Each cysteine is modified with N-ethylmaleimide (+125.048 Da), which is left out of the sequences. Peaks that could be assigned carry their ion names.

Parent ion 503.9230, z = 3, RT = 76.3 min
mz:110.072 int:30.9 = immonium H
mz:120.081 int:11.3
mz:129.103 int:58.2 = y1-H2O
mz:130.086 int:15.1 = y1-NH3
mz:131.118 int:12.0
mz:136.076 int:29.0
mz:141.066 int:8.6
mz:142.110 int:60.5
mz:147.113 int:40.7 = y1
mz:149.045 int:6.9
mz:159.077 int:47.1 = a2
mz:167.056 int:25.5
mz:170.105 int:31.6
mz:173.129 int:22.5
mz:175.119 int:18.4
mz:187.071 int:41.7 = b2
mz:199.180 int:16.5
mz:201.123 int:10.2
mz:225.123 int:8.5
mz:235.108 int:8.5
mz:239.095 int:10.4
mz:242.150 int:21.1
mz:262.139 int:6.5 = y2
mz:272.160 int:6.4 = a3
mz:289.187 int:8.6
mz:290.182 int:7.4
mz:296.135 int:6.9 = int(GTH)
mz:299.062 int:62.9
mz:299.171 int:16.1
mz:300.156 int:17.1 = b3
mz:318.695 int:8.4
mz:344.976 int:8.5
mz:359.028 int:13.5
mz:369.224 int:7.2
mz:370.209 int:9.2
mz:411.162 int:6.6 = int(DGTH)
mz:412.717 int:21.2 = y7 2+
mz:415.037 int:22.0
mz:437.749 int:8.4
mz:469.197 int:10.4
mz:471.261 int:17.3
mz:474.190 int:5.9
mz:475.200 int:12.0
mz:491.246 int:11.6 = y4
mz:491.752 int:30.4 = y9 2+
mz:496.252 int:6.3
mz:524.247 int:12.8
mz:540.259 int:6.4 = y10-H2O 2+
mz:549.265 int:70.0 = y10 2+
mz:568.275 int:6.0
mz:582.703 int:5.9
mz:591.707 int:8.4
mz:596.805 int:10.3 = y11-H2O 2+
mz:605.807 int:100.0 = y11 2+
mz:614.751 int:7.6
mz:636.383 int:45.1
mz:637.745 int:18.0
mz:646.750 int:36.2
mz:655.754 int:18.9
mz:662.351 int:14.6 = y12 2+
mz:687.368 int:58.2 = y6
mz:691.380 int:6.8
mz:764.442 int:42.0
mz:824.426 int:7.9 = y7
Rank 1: DAILDGTHPVTQDK
Estimated confidence: secure
Elemental formula: C64H104N18O24
Calculated mass: 1508.7471 Da
Precursor error: +0.1 ppm
Matched intensity: 45%
Further peaks fit a co-eluting peptide: IQGAPGPPIR (2+), giving y1 175.119, b2 242.150, b3 299.171, b4 370.209, y6 636.383, y8 764.442

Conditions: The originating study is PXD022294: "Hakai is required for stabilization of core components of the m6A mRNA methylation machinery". Material from Drosophila melanogaster was analysed. Sample conditions: strain: S2R+; material: cells; genotype: control knockdown (lacZ dsRNA). Protein cleavage by trypsin. For these measurements the instrument was Q Exactive Plus and fragmentation was done by HCD.